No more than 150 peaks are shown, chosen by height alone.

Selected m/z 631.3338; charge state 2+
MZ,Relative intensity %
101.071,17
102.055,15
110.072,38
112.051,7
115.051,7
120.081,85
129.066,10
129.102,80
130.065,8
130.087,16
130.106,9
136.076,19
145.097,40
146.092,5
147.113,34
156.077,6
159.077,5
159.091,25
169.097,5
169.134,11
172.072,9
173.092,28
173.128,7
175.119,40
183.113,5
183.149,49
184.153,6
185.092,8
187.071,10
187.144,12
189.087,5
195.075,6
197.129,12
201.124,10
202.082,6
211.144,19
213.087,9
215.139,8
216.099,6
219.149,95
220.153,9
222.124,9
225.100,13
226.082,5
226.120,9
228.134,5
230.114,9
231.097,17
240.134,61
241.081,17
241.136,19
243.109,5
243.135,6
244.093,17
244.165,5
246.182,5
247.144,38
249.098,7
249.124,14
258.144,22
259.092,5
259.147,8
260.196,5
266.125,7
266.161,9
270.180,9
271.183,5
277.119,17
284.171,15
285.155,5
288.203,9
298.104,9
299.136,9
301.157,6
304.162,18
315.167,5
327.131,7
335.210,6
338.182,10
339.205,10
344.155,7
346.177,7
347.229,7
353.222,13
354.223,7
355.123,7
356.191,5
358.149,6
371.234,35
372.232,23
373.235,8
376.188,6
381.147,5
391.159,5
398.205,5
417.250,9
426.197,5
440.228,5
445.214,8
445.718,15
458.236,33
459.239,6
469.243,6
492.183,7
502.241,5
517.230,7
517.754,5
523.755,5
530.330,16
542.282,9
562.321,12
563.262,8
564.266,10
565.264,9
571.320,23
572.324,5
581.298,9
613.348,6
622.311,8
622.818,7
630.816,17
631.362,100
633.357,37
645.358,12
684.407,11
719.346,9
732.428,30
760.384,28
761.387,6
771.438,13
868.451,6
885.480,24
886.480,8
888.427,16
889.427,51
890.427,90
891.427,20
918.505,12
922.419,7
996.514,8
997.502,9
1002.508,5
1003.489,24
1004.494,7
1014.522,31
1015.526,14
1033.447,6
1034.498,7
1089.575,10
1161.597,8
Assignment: TAGNWVASQTVK, fairly high
PTMs: none
Share of listed intensity explained: 17%
Precursor neutral mass: 1260.653 Da
Residues the ladder does not order: T1-A2, S8-Q9
Peak identities:
101.071,immonium Q
129.102,y1-H2O
130.087,y1-NH3
130.106,y1-H2O M+1
145.097,a2
147.113,y1
159.091,immonium W
173.092,b2
230.114,b3
246.182,y2
327.131,b4-NH3
344.155,b4
347.229,y3
562.321,y5
633.357,y6
732.428,y7
918.505,y8
1089.575,y10

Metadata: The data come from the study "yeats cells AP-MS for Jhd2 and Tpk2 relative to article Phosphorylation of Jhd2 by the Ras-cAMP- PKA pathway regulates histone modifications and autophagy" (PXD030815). This one is from Saccharomyces cerevisiae. Recorded for this sample: material: affinity-purified protein complexes from cell lysate; medium: YPD rich medium; time: grown to OD600 1.0; extract: anti-FLAG or IgG bead affinity purification, on-bead trypsin digest. Enzyme: trypsin. The measurements used Q Exactive HF as the mass spectrometer and HCD for fragmentation.